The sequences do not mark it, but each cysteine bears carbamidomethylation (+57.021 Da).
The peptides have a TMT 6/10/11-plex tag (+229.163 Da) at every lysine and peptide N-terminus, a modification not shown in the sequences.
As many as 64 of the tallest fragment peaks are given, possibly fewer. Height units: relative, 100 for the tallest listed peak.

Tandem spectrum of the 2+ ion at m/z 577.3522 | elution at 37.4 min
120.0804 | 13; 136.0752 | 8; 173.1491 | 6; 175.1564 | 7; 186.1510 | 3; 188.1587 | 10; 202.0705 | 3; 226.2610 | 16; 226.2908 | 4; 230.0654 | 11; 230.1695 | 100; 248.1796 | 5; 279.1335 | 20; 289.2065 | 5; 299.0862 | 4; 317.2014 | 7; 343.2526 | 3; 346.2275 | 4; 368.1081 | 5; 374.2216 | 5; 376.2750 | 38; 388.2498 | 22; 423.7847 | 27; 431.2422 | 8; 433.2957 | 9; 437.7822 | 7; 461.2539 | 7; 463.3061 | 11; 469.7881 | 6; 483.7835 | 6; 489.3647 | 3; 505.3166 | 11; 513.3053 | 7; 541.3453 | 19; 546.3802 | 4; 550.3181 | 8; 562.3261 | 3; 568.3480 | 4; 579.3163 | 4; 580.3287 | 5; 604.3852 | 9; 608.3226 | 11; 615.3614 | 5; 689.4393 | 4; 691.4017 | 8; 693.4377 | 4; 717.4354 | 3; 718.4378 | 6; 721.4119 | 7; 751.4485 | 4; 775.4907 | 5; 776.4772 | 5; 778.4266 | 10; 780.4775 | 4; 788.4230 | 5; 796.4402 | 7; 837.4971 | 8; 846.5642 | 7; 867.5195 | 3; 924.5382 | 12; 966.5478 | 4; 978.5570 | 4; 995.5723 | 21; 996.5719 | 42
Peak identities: 376.28 [y1], 433.30 [y2], 546.38 [y3], 780.48 [y5], 867.52 [y6], 374.22 [b2], 461.25 [b3], 608.32 [b4], 721.41 [b5], 778.43 [b6], 346.23 [a2], 580.33 [a4], 568.35 [p-H2O 2+], 120.08 [imm F], 230.17 [cleaved tag]
Candidates, best first:
1. GSSFLGK (very high)
Formula: C47[13C]8H90N10[15N]2O14; Precursor error: -0.9 ppm; Explained intensity: 35%; Cleavages seen: 6 of 6; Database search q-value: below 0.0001; From protein: Sentrin-specific protease 5 (SENP5, Q96HI0); Species: Homo sapiens; Precursor neutral mass: 1152.690 Da; Order not fixed by the main ion series: none

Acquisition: The origin of the sample is Homo sapiens. The study examines how the kinase MST4 drives osteosarcoma cell proliferation. SaOS-2 osteosarcoma cells overexpressing MST4 were compared with empty-vector control cells (three dish replicates each) by TMT-labelled quantitative proteomics, with follow-up PRM validation and siRNA knockdown of candidate proteins. Conditions of this sample: strain: SaOS-2; material: osteosarcoma cells; tmt mix: MST4 overexpression and empty vector control, three replicates each. Digestion enzyme: trypsin. These are HCD spectra acquired on Orbitrap Fusion.